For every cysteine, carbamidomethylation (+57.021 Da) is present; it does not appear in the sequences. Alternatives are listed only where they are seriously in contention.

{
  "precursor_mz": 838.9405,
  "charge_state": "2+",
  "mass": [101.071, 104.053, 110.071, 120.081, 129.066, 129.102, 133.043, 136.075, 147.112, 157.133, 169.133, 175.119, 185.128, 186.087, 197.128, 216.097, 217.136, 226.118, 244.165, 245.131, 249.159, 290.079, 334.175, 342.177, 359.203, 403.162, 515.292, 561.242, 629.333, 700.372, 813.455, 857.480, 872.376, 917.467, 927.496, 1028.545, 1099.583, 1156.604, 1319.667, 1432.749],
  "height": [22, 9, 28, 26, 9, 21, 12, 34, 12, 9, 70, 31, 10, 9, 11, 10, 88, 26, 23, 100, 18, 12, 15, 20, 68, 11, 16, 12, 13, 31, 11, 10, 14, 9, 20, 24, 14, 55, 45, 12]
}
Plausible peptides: {"LMIYGATNLANGVPSR": "99%"}
PTMs: none; Elemental formula: C73H121N21O22S; Calculated monoisotopic mass: 1675.8716 Da; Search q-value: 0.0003; Source protein: Ig-like domain-containing protein (A0ABK0LEP5); Protein's organism: Rattus norvegicus; Observed mass: 1675.866 Da; Order taken from the database: L1-M2, G12-V13, P14-S15
Peak labels:
101.071,int. GA-CO
104.053,Imm-M
129.066,int. GA
136.075,Imm-Y
157.133,int. LA-CO
169.133,int. VP-CO
175.119,y1
185.128,int. LA
186.087,int. AN
197.128,int. VP
216.097,int. TN
217.136,a2
245.131,b2
334.175,int. IYG
342.177,y3-NH3
359.203,y3
515.292,y5
629.333,y6
700.372,y7
813.455,y8
927.496,y9
1028.545,y10
1099.583,y11
1156.604,y12
1319.667,y13
1432.749,y14

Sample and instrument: The sample comes from Rattus norvegicus. Experimental condition: method: nanoLC-MS/MS, data-dependent acquisition, label-free. The proteins were cleaved with trypsin.